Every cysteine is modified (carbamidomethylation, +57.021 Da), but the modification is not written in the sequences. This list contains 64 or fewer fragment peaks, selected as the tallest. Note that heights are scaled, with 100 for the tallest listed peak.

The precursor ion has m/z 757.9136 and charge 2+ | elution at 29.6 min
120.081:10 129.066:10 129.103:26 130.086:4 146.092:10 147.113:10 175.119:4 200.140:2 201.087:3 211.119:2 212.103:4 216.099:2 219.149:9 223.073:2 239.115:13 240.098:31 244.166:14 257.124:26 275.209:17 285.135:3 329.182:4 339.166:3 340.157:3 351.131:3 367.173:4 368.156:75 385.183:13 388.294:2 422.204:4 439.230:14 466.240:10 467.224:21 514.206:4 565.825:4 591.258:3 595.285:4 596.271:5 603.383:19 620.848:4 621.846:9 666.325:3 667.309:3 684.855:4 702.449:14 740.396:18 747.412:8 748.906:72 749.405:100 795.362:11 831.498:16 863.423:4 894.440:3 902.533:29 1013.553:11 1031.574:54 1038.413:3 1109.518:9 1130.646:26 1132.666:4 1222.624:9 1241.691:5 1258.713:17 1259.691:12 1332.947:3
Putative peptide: QQQVEAEVTNIKK (near certain, 99%)
Monoisotopic mass: 1513.8100 Da; Backbone bonds with an ion: 10 of 12; Source protein: COP9 signalosome complex subunit 7b (COPS7B, Q9H9Q2); Taxon: Homo sapiens; Stretches of unproven order: T9-N10
Fragment ions: 147.113 = y1; 275.209 = y2; 388.294 = y3; 603.383 = y5; 702.449 = y6; 831.498 = y7; 902.533 = y8; 1031.574 = y9; 1130.646 = y10; 565.825 = y10++; 1258.713 = y11; 257.124 = b2; 385.183 = b3; 684.855 = b12++; 129.103 = y1-H2O; 130.086 = y1-NH3; 1013.553 = y9-H2O; 1241.691 = y11-NH3; 620.848 = y11-H2O++; 239.115 = b2-H2O; 240.098 = b2-NH3; 367.173 = b3-H2O; 368.156 = b3-NH3; 466.240 = b4-H2O; 467.224 = b4-NH3; 595.285 = b5-H2O; 596.271 = b5-NH3; 666.325 = b6-H2O; 667.309 = b6-NH3; 795.362 = b7-H2O; 894.440 = b8-H2O; 1109.518 = b10-H2O; 1222.624 = b11-H2O; 748.906 = precursor-H2O++; 749.405 = precursor-NH3++; 201.087 = int(EA); 216.099 = int(TN); 329.182 = int(TNI)

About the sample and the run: Sample: Homo sapiens. MS/MS fragmentation: HCD.